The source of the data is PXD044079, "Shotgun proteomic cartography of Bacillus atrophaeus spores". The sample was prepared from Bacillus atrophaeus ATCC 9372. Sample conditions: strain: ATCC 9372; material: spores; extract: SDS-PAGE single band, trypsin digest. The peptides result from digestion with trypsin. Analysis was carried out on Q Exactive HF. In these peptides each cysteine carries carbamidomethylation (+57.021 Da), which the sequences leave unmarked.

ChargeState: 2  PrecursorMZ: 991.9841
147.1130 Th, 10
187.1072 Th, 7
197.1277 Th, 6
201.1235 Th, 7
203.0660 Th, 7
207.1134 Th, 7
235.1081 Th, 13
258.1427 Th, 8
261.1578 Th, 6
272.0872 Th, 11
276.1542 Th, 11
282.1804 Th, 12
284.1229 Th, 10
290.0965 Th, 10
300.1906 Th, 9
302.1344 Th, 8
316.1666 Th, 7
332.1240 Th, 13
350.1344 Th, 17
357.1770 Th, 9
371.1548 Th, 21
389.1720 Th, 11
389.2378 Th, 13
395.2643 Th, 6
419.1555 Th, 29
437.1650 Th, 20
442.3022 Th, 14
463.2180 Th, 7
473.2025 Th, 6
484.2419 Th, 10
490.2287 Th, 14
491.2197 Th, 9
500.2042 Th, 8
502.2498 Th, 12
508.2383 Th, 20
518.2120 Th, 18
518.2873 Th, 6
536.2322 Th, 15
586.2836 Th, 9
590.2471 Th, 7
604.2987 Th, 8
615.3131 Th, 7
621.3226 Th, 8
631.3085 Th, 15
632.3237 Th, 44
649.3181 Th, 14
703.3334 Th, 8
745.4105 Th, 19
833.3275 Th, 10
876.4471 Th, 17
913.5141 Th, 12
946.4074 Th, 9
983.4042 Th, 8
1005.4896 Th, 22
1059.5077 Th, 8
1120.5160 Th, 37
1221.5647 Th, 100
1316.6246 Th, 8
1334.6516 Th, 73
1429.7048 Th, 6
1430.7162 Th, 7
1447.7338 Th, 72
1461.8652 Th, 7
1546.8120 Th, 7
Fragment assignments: y1+ = 147.1130, internal-SV = 187.1072, internal-SD = 203.0660, a2+ = 207.1134, b2+ = 235.1081, y2-H2O+ = 258.1427, internal-SDS-H2O = 272.0872, y2+ = 276.1542, internal-SVL-H2O = 282.1804, internal-DSV-H2O = 284.1229, internal-SDS = 290.0965, internal-SVL = 300.1906, internal-DSV = 302.1344, b3-H2O+ = 332.1240, b3+ = 350.1344, internal-INE = 357.1770, y3+ = 389.2378, b4-H2O+ = 419.1555, b4+ = 437.1650, a5+ = 508.2383, y4+ = 518.2873, b5+ = 536.2322, a6+ = 621.3226, b6-H2O+ = 631.3085, y5+ = 632.3237, b6+ = 649.3181, y6+ = 745.4105, y7+ = 876.4471, y8+ = 1005.4896, y9+ = 1120.5160, y10+ = 1221.5647, y11-H2O+ = 1316.6246, y11+ = 1334.6516, y12-H2O+ = 1429.7048, y12-NH3+ = 1430.7162, y12+ = 1447.7338, y13+ = 1546.8120
Hits:
* FSDSVLLTDEMINEIEK: high, 99%
Formula: C86H139N19O32S; Cleavages seen: 15 of 16; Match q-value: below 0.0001; Precursor neutral mass: 1981.954 Da; Order taken from the database: F1-S2